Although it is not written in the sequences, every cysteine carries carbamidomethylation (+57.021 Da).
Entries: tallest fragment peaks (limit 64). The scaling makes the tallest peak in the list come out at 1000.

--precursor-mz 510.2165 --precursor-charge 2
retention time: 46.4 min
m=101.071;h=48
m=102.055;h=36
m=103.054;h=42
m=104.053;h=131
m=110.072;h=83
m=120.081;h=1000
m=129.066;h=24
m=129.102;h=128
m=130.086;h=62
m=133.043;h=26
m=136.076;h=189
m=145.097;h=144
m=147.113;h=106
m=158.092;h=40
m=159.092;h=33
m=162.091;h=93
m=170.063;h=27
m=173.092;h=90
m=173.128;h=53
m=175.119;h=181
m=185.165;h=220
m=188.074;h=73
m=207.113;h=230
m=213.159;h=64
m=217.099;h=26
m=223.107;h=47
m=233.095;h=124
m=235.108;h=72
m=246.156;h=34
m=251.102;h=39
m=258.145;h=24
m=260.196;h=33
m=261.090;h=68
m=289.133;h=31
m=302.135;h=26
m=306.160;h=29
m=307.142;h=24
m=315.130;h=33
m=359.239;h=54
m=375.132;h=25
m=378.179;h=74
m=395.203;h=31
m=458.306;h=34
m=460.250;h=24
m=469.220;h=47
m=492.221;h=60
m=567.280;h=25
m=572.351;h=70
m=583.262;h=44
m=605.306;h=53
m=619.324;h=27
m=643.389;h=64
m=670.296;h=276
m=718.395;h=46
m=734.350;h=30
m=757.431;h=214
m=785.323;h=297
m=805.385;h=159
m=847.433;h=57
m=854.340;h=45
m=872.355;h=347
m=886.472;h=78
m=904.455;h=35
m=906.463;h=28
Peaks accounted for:
- y1 +R, 175.119
- y2 +M, 306.160
- y3 +Y, 469.220
- y4 +N, 583.262
- y5 +S, 670.296
- y6 +D, 785.323
- y7 +S, 872.355
- b2 +FS, 235.108
- y1-NH3, 158.092
- y2-NH3, 289.133
- y7-H2O, 854.340
- b2-H2O, 217.099
- a2, 207.113
- imm. M, 104.053
- imm. F, 120.081
- imm. Y, 136.076
Putative IDs:
  FSDSNYMR 99%
Mods: none | Monoisotopic mass: 1018.4178 Da | Precursor error: +0.6 ppm | Share of listed intensity explained: 50% | Bonds covered: 7 of 7 | Source protein: Dynein axonemal heavy chain 3 (DNAH3, Q8TD57) | Taxon: Homo sapiens | Order taken from the database: none

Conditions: Species of origin: Homo sapiens. Enzymatic digestion was performed using trypsin. Fragmentation by HCD.